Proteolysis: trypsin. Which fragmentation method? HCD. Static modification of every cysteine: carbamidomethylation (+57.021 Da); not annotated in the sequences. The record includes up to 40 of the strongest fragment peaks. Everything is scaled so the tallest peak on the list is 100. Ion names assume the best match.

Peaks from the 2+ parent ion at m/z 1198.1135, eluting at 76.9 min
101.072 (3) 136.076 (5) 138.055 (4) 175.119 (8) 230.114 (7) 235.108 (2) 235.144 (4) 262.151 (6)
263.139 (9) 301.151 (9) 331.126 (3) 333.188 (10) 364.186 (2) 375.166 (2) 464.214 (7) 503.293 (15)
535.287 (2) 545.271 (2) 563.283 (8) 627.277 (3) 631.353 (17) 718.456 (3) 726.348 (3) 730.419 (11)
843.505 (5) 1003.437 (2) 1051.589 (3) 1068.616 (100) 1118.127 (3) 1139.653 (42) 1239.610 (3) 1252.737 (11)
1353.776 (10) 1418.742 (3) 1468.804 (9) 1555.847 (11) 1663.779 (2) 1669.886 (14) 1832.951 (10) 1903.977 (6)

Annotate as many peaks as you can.
y1 = 175.119, y2 = 262.151, y3 = 333.188, y5 = 503.293, y6 = 631.353, y7 = 730.419, y8 = 843.505, y10 = 1068.616, y11 = 1139.653, y12 = 1252.737, y13 = 1353.776, y14 = 1468.804, y15 = 1555.847, y16 = 1669.886, y17 = 1832.951, y18 = 1903.977, b2 = 263.139, b3 = 364.186, b5 = 563.283, b6 = 726.348, y10-17 = 1051.589, b5-18 = 545.271, a2 = 235.144, a5 = 535.287, internal-TQ = 230.114, internal-AY = 235.108, internal-TQA = 301.151, internal-YTQA = 464.214, immonium Q = 101.072, immonium Y = 136.076

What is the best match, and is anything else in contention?
1) VYTQAYNSDTLAPQLVQGLASR | 0.99

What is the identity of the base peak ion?
Ion: y10. m/z: 1068.616. Corresponds to the last 10 residues (PQLVQGLASR), charge 1+.

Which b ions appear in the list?
b2, b3, b5 and b6.